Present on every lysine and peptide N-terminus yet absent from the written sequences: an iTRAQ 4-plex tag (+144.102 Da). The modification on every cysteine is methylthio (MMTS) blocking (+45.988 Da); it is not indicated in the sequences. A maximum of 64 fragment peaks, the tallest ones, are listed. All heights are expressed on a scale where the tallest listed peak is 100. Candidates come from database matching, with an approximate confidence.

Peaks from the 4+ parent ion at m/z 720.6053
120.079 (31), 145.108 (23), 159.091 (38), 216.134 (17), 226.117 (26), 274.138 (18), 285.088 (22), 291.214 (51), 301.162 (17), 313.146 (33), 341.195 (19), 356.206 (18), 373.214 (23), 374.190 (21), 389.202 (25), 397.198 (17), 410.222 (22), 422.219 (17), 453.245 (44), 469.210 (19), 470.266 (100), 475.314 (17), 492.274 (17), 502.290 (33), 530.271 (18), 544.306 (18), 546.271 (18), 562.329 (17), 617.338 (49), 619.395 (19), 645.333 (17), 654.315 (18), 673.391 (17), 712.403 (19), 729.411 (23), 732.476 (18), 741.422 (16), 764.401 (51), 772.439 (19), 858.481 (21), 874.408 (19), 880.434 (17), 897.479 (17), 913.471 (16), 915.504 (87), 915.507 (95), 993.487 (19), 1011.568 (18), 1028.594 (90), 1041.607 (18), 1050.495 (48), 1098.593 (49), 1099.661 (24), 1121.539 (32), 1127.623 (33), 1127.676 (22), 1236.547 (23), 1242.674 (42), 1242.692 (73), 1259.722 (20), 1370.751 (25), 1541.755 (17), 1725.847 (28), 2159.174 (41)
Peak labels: 120.079 [imm(F)], 145.108 [cleaved tag], 159.091 [imm(W)], 373.214 [y3+], 374.190 [y6-NH3++], 453.245 [y4-NH3+], 470.266 [y4+], 502.290 [b3-NH3+], 617.338 [y5+], 729.411 [b12++], 764.401 [y6+], 915.507 [b7+], 993.487 [y8+], 1011.568 [b8-NH3+], 1028.594 [b8+], 1050.495 [y9+], 1121.539 [y10+], 1127.676 [b9+], 1236.547 [y11+], 1242.692 [b10+], 1370.751 [b11+]
Peptide candidates:
  AFRPLADLVDQSWDAGNDFFPPTR, 0.99
Mods: only the fixed ones
Mass error: -8.3 ppm
Explained intensity: 46%
Cleavages seen: 14 of 23
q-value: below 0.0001
Protein's organism: Acidithiobacillus ferrooxidans
Precursor neutral mass: 2878.392 Da
Order not shown by the fragments: A1-D7, N17-D18, P22-R24

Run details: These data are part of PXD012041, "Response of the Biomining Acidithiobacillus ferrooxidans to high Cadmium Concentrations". Organism: Acidithiobacillus ferrooxidans ATCC 53993. The sample: strain: ATCC 53993; material: cells; itraq mix: control (114), adapted to 100 mM CdSO4 (115), 60 min shock in 75 mM CdSO4 (116). Digestion was done with trypsin. Measured on TripleTOF 5600.